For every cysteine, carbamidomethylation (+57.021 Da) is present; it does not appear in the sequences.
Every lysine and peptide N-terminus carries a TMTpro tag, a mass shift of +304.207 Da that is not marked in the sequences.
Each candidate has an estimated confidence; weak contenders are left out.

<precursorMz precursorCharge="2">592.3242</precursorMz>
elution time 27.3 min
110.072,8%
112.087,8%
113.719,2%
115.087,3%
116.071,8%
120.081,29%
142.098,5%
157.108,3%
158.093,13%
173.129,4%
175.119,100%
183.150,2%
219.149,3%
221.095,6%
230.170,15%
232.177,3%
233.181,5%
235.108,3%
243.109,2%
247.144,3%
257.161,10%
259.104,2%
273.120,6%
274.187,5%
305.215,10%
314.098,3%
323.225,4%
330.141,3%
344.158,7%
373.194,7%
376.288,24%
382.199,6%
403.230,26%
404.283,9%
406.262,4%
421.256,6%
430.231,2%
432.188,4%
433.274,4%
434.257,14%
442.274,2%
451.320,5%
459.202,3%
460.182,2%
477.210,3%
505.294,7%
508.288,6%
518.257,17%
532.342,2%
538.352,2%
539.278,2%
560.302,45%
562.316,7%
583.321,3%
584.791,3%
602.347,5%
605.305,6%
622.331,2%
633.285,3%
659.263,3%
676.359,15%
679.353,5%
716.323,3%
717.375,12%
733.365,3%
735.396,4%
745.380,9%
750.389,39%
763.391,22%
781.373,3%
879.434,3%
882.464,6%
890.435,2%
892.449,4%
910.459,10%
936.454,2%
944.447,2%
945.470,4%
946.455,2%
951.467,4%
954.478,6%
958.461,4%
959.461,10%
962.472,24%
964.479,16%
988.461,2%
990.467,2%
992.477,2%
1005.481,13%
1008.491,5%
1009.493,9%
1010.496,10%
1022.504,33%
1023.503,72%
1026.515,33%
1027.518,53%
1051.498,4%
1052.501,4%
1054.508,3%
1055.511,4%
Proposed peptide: EAGNSFVR
Est. probability: 99%
PTMs: only the fixed ones; Theoretical neutral mass: 1182.6318 Da; Precursor error: +1.7 ppm; Source protein: 1-phosphatidylinositol 4,5-bisphosphate phosphodiesterase delta-3 (PLCD3, Q8N3E9); Measured neutral mass: 1182.634 Da; Order taken from the database: none
Ion assignments: imm R-NH3 112.087, imm F 120.081, y1-H2O 157.108, y1-NH3 158.093, y1 175.119, AGN internal 243.109, y2-NH3 257.161, GNS internal 259.104, y2 274.187, intact tag 305.215, AGNS internal 330.141, a1 406.262, y3 421.256, b1 434.257, b2 505.294, y4 508.288, b3 562.316, precursor-H2O++ 583.321, y5-NH3 605.305, y5 622.331, b4 676.359, y6 679.353, y7-NH3 733.365, a5 735.396, b5-H2O 745.380, y7 750.389, b5 763.391, a6 882.464, b6-H2O 892.449, b6 910.459

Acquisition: Digestion protease: trypsin. Which fragmentation method? HCD.